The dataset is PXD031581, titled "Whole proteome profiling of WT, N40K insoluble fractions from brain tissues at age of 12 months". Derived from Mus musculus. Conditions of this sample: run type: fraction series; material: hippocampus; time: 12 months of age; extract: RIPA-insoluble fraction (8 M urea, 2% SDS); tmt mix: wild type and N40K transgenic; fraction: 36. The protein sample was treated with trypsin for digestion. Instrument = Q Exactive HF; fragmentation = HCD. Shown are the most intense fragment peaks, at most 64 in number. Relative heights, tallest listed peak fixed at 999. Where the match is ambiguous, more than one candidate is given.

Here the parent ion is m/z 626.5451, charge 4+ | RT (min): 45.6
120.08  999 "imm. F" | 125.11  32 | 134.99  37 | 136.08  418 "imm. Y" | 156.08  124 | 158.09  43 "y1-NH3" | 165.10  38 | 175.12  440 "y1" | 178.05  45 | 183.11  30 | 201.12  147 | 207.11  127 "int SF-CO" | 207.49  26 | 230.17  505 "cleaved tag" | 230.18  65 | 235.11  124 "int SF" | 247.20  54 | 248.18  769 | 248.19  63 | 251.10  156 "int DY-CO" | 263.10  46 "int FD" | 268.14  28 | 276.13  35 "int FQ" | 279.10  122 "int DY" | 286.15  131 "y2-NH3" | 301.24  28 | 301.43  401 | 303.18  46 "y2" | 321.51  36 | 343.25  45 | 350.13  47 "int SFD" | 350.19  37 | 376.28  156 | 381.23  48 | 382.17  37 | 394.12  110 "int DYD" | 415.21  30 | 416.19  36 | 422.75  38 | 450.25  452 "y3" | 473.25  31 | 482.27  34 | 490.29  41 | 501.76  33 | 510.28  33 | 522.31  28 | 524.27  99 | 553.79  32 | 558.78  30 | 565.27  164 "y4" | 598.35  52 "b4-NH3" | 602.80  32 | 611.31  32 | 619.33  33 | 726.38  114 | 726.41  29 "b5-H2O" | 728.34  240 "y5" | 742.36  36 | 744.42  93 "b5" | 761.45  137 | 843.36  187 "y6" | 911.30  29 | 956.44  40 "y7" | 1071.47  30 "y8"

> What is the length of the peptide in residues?
A total of 19 residues.

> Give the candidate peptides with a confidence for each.
(tmt)-RSAAEM(ox)YGSSFDLDYDFQR - 0.90

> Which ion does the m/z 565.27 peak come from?
The peak at m/z 565.27 comes from y4, that is, the last 4 residues (DFQR), charge 1+.